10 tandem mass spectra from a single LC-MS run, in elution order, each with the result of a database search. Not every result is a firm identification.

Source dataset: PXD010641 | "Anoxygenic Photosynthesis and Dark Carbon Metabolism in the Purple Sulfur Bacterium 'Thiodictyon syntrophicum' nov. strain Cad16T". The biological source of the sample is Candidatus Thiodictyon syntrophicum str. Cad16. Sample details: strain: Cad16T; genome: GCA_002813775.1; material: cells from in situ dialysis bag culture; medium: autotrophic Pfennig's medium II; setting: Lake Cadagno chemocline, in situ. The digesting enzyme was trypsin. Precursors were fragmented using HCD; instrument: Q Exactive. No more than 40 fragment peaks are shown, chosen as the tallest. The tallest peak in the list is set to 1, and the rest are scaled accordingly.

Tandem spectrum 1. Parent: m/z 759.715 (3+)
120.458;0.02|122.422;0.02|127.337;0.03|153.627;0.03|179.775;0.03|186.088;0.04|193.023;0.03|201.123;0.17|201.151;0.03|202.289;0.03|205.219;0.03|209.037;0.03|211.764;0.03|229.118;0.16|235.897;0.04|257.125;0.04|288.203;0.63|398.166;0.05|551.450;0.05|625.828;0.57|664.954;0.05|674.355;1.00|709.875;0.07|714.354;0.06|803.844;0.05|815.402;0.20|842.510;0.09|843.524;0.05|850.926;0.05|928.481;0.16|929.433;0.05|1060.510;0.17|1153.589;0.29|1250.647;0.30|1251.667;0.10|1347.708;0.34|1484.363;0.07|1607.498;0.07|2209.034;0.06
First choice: VEGTQSAGQAPPPQLTSSHDIR with an M+1 precursor - fairly high
Modifications: none | Stretches of unproven order: V1-E2, G3-Q9, P13-Q14, S17-D20, I21-R22
Peak identities:
m/z 674.355: y12++
m/z 288.203: y2
m/z 625.828: y11++
m/z 1347.708: y12
m/z 1250.647: y11
m/z 1153.589: y10
m/z 815.402: y7
m/z 201.123: a2
m/z 229.118: b2
m/z 928.481: y8
m/z 709.875: y13++
m/z 714.354: y6
m/z 929.433: b10
m/z 186.088: internal GQ
m/z 257.125: internal AGQ

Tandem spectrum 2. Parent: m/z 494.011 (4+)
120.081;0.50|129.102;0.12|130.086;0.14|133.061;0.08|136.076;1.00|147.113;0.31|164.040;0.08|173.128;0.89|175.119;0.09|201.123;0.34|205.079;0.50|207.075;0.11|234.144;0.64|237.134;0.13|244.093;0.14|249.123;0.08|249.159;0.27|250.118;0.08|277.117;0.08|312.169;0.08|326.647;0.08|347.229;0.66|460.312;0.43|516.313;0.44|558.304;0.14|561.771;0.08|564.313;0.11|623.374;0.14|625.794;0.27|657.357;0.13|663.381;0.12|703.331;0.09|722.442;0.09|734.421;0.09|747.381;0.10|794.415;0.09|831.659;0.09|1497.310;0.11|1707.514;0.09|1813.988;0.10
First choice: SITPHTHFEAEVYILSK with an M+1 precursor - fairly high
Modifications: none | Stretches of unproven order: S1-I2, T3-E11
Peak identities:
m/z 136.076: immonium Y
m/z 173.128: a2
m/z 347.229: y3
m/z 234.144: y2
m/z 120.081: immonium F
m/z 460.312: y4
m/z 201.123: b2
m/z 147.113: y1
m/z 625.794: b11++
m/z 130.086: y1-NH3
m/z 623.374: y5
m/z 129.102: y1-H2O
m/z 722.442: y6
m/z 277.117: internal FE
m/z 249.123: internal FE-CO

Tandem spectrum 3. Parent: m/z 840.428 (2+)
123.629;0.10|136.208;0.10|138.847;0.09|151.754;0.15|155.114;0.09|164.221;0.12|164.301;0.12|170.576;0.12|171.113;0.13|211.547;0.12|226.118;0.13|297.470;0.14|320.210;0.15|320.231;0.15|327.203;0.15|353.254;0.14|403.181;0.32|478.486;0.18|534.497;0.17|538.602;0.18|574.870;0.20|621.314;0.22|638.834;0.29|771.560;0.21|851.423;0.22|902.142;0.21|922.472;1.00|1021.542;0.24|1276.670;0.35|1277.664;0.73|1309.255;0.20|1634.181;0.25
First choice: SDLSPTGVSTINNFAR with an M+1 precursor - fairly high
Modifications: none | Stretches of unproven order: S1-S4, P5-G7, S9-I11, N12-R16
Peak identities:
m/z 922.472: y8
m/z 1277.664: y12 M+1
m/z 1276.670: y12
m/z 403.181: b4
m/z 638.834: y12++
m/z 1021.542: y9
m/z 621.314: y5

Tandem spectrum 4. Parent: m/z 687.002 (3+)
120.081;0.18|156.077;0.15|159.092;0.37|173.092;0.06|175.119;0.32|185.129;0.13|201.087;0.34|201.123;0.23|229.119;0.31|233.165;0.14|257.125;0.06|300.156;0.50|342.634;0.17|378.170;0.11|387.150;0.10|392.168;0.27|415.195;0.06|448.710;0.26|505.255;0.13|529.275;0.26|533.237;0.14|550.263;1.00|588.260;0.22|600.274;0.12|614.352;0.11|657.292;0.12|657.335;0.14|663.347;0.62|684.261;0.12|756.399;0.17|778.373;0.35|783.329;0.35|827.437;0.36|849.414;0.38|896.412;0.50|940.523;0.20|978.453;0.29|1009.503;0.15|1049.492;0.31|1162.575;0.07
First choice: MPGHM[Oxidation]NVLLAEADIPYDR with an M+1 precursor - medium; else M[Oxidation]PGHMNVLLAEADIPYDR with an M+1 precursor - very low
Peak identities for the first candidate:
m/z 550.263: y4
m/z 663.347: y5
m/z 300.156: internal ADI
m/z 896.412: b8
m/z 849.414: y7
m/z 778.373: y6
m/z 783.329: b7
m/z 201.087: internal AE
m/z 175.119: y1
m/z 1049.492: y9
m/z 229.119: internal DI
m/z 978.453: y8
m/z 392.168: b7++
m/z 448.710: b8++
m/z 201.123: internal DI-CO
m/z 342.634: b6++
m/z 1009.503: b9
m/z 533.237: y4-NH3
m/z 505.255: b9++
m/z 185.129: internal LA
m/z 684.261: b6
m/z 387.150: internal AEAD
m/z 1162.575: y10
m/z 173.092: internal AE-CO

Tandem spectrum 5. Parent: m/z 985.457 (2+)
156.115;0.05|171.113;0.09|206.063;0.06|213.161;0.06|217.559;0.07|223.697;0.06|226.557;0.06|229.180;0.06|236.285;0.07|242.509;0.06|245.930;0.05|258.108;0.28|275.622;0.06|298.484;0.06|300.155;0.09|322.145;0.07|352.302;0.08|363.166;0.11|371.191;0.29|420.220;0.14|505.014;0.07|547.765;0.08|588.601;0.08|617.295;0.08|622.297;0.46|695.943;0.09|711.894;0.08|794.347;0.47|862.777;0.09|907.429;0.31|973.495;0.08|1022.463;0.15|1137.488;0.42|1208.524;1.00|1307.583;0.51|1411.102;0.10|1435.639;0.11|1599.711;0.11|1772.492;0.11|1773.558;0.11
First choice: LGEAYQVADDLGDAMASSR with an M+1 precursor - high
Modifications: none | Stretches of unproven order: L1-G2, G12-D13, A14-M15, A16-R19
Peak identities:
m/z 1208.524: y12
m/z 1307.583: y13
m/z 794.347: y8
m/z 622.297: y6
m/z 1137.488: y11
m/z 907.429: y9
m/z 371.191: b4
m/z 258.108: internal GEA
m/z 1022.463: y10
m/z 420.220: y4
m/z 1435.639: y14
m/z 363.166: internal AYQ
m/z 300.155: b3
m/z 171.113: b2

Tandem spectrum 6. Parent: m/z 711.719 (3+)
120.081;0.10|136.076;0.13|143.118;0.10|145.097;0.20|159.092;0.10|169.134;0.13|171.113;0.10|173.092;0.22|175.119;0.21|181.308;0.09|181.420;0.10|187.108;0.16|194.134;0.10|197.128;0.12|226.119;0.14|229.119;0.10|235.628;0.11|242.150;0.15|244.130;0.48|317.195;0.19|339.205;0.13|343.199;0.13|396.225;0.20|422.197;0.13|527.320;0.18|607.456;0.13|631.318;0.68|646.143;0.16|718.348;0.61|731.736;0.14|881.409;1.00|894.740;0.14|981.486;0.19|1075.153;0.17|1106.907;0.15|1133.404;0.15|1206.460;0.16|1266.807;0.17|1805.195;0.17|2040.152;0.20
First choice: TAAVALPVVATSAVYSGAADAAR with an M+1 precursor - fairly high
Modifications: none | Stretches of unproven order: T1-A2, A5-L6, P7-V14, G17-D20
Peak identities:
m/z 881.409: y9
m/z 631.318: y7
m/z 718.348: y8
m/z 244.130: b3
m/z 173.092: b2
m/z 175.119: y1
m/z 145.097: a2
m/z 396.225: b5-H2O
m/z 317.195: y3
m/z 527.320: b6
m/z 242.150: internal AAV
m/z 226.119: b3-H2O
m/z 136.076: immonium Y
m/z 343.199: b4
m/z 169.134: internal PV-CO
m/z 197.128: internal PV
m/z 171.113: internal AV
m/z 143.118: internal AV-CO

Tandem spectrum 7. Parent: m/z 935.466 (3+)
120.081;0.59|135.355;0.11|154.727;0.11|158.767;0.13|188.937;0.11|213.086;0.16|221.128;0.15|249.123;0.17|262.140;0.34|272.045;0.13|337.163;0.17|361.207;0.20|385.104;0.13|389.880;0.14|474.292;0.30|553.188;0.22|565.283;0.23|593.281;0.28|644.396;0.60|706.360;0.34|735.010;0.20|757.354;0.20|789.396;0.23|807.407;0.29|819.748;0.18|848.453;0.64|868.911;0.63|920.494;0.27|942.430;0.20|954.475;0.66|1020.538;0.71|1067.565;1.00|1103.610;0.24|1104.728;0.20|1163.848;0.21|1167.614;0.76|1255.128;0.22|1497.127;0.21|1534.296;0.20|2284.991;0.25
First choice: AQHANAITFLPDGNGEFTAGM[Oxidation]GLLVDK with an M+1 precursor - high
Modifications: oxidation on M21 | Stretches of unproven order: A1-H3, A4-A6, P11-E16, T18-A19, G20-M21, G22-L23, D26-K27
Peak identities:
m/z 1067.565: b10
m/z 1167.614: y11
m/z 1020.538: y10
m/z 954.475: b9
m/z 848.453: y8
m/z 868.911: y17++
m/z 644.396: y6
m/z 120.081: immonium F
m/z 262.140: y2
m/z 706.360: b7
m/z 474.292: y4
m/z 807.407: b8
m/z 593.281: b6
m/z 1103.610: y11-CH4SO
m/z 789.396: b8-H2O
m/z 565.283: a6
m/z 361.207: y3
m/z 337.163: b3
m/z 249.123: internal TF
m/z 213.086: internal PD
m/z 221.128: internal TF-CO

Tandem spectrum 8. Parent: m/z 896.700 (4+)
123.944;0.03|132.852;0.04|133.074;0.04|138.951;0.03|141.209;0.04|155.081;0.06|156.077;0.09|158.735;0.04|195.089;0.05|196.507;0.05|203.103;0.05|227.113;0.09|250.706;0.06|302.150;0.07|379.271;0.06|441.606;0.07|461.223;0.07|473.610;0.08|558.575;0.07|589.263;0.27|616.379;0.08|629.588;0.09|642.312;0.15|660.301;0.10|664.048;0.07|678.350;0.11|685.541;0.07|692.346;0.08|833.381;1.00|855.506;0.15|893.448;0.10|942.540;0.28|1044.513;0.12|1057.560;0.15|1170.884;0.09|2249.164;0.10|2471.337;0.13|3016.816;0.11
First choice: LPGFFENLGHGNVINTSGGGSYGHIDSPAAGAISLR with an M+1 precursor - low
Peak identities:
m/z 942.540: y10
m/z 1057.560: y11
m/z 642.312: b12++
m/z 855.506: y9
m/z 1044.513: y22++
m/z 893.448: y19++
m/z 616.379: y6
m/z 302.150: internal PGF

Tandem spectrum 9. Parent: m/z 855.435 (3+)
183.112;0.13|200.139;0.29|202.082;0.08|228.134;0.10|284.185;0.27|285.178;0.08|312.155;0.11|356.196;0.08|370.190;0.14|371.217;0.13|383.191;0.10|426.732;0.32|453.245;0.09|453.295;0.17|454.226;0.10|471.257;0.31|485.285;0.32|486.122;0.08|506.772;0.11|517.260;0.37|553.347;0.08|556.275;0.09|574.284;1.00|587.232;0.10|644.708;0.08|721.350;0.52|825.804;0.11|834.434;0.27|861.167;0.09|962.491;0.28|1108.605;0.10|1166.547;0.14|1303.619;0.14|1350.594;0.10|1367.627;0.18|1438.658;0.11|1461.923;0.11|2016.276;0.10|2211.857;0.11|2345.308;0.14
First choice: QVTAAANTIAAIANSGM[Oxidation]GALFGPGTDK with an M+1 precursor - fairly high
Modifications: oxidation on M17 | Stretches of unproven order: Q1-V2, T3-A5, A6-I12, N14-S15, G16-M17, P23-K27
Peak identities:
m/z 574.284: y6
m/z 721.350: y7
m/z 517.260: y5
m/z 471.257: b5
m/z 200.139: a2
m/z 962.491: y10
m/z 834.434: y8
m/z 1367.627: y14
m/z 1166.547: y12
m/z 1303.619: y14-CH4SO
m/z 1438.658: y15
m/z 312.155: b3-NH3
m/z 228.134: b2
m/z 1350.594: y14-NH3
m/z 454.226: b5-NH3
m/z 1108.605: b12-NH3
m/z 383.191: b4-NH3
m/z 453.245: y9++
m/z 556.275: y6-H2O
m/z 202.082: internal NS

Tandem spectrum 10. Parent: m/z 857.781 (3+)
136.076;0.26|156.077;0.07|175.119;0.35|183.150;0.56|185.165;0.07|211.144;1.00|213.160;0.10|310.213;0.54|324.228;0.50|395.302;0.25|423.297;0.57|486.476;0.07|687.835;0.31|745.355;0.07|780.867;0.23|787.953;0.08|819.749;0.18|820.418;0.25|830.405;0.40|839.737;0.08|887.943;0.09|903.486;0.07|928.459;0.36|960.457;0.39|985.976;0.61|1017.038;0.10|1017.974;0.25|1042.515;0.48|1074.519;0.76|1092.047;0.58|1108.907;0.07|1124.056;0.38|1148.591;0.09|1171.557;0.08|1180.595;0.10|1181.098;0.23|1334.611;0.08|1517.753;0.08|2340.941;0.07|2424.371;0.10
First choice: LPIVIDM[Oxidation]IVADTQEERQEALDR with an M+1 precursor - fairly high
Modifications: oxidation on M7 | Stretches of unproven order: M7-I8, T12-D21
Peak identities:
m/z 211.144: b2
m/z 1074.519: y18++
m/z 985.976: y17-CH4SO++
m/z 1092.047: y19-CH4SO++
m/z 423.297: b4
m/z 183.150: a2
m/z 310.213: internal PIV
m/z 324.228: b3
m/z 1042.515: y18-CH4SO++
m/z 830.405: y14++
m/z 960.457: y16++
m/z 1124.056: y19++
m/z 928.459: y16-CH4SO++
m/z 175.119: y1
m/z 687.835: y11++
m/z 395.302: a4
m/z 1017.974: y17++
m/z 1181.098: y20++ M+1
m/z 780.867: y13++
m/z 819.749: y21+++
m/z 213.160: internal IV
m/z 1180.595: y20++
m/z 1148.591: y20-CH4SO++
m/z 185.165: internal IV-CO
m/z 745.355: y12++